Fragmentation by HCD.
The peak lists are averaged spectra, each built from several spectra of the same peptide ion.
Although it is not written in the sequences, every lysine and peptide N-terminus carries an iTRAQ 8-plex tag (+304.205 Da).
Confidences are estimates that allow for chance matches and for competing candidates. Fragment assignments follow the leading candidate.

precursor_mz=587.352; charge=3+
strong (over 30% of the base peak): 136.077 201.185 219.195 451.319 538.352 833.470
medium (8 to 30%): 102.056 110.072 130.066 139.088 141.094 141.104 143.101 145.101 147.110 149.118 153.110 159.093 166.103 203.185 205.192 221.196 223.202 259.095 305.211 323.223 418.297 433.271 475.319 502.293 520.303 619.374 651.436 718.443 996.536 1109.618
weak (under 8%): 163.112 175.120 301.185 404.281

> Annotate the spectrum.
y1	451.319
y2	538.352
y3	651.436
b1	433.271
b2	520.303
b3	619.374
b4	718.443
b5	833.470
b6	996.536
b7	1109.618
b2-18	502.293
Imm-Y	136.077
tag ion	305.211

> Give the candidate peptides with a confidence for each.
1. QSVVDYLISK 0.99

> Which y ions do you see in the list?
y1, y2 and y3.

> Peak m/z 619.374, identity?
The ion at m/z 619.374 is b3, corresponding to the first 3 residues (QSV), charge 1+.

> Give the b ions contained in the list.
b1, b2, b3, b4, b5, b6 and b7.